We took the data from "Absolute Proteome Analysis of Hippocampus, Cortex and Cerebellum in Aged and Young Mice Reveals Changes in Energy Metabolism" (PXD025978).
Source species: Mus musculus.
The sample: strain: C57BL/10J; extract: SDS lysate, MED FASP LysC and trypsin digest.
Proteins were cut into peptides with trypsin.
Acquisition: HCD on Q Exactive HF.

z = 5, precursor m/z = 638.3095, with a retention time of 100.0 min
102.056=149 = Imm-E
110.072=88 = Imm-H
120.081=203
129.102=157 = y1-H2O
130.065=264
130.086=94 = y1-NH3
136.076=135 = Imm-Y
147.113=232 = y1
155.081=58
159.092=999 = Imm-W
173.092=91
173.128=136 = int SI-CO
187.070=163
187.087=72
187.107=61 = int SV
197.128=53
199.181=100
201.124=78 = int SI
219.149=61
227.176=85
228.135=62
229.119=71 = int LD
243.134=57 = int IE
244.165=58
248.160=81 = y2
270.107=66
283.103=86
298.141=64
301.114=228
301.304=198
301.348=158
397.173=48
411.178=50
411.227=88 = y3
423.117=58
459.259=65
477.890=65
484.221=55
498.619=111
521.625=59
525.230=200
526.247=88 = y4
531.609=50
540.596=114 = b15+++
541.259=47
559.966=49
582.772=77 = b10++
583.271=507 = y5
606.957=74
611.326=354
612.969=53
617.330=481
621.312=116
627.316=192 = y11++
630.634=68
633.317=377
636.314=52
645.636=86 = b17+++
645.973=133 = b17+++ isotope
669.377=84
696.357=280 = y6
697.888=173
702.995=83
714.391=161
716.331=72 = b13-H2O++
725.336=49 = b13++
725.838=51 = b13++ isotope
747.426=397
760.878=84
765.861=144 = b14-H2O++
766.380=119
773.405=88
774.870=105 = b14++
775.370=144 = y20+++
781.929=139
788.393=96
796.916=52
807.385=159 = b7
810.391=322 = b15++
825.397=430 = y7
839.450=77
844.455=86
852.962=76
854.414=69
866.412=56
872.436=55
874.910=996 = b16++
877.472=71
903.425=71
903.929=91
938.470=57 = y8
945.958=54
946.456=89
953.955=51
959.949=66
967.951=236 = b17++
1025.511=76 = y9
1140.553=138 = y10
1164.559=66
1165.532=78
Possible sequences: {"MRPIGHDGYHPTSVAEWLDSIELGDYTK": "almost certain"}
Molecular formula: C142H211N37O45S
Calculated monoisotopic mass: 3186.5080 Da
Error: +1.0 ppm
Matched intensity: 49%
Bond coverage: 18 of 27
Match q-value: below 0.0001
From protein: Ankyrin repeat and sterile alpha motif domain-containing protein 1B (Anks1b, Q8BIZ1)
Taxon: Mus musculus